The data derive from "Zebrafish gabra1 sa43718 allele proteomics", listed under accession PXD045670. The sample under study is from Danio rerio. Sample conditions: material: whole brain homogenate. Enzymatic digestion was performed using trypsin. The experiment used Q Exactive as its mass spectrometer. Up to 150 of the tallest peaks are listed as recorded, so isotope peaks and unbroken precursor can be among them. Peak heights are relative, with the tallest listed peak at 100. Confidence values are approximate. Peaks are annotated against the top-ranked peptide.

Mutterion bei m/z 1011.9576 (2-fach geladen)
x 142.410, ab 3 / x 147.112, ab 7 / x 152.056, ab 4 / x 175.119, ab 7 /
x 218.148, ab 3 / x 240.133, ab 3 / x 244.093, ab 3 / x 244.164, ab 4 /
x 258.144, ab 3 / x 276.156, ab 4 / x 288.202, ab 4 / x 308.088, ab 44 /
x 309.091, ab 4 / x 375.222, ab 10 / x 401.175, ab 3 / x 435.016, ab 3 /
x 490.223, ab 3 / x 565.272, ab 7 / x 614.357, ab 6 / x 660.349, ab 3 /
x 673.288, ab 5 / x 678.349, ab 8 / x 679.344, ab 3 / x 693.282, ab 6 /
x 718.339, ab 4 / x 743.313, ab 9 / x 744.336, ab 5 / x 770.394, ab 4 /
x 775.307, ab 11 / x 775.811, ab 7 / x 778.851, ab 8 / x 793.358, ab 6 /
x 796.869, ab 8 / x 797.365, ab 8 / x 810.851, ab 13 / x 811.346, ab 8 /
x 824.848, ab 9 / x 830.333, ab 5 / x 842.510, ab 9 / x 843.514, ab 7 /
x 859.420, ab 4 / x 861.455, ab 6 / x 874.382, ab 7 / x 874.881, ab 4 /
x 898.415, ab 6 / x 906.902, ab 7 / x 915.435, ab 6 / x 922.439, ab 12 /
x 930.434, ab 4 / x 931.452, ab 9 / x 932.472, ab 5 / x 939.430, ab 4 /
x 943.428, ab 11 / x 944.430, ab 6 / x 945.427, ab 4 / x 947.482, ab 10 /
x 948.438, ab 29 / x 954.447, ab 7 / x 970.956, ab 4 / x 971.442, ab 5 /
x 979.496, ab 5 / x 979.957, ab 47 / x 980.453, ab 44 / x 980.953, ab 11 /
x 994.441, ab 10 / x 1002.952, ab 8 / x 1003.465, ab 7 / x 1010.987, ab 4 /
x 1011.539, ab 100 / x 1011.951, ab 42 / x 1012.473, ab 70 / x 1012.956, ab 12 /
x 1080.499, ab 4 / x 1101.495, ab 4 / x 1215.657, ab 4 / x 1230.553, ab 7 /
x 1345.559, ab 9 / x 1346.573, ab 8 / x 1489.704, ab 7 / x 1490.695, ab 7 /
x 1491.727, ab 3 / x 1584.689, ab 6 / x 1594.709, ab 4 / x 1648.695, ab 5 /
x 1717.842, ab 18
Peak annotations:
mz,ion
147.112,y1
276.156,y2
375.222,y3
678.349,y6
1080.499,y10
954.447,y16 2+
401.175,b3
693.282,b5
830.333,b6
943.428,b7
1101.495,b9
1230.553,b10
1345.559,b11
673.288,b11 2+
775.307,b13 2+
1648.695,b14
824.848,b14 2+
874.382,b15 2+
258.144,y2-H2O
660.349,y6-H2O
922.439,y16-CH4SO 2+
1584.689,b14-CH4SO
915.435,a7
979.957,parent-CH4SO 2+
1002.952,parent-H2O 2+
1011.951,parent 2+
775.811,b13 2+ isotope
874.881,b15 2+ isotope
944.430,b7 isotope
945.427,b7 2nd isotope
980.453,parent-CH4SO 2+ isotope
980.953,parent-CH4SO 2+ 2nd isotope
1346.573,b11 isotope
First choice: DERYEHLSAEDM[Oxidation]GVVEK (prob. 99%)
Molecular formula: C84H131N23O33S
Calculated mass: 2021.9000 Da
Intensity explained: 38%
Backbone bonds with an ion: 12 of 16
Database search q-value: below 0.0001
Protein's organism: Danio rerio
Neutral mass: 2021.901 Da
Residues the ladder does not order: E2-R3, Y4-E5, S8-A9, M12-G13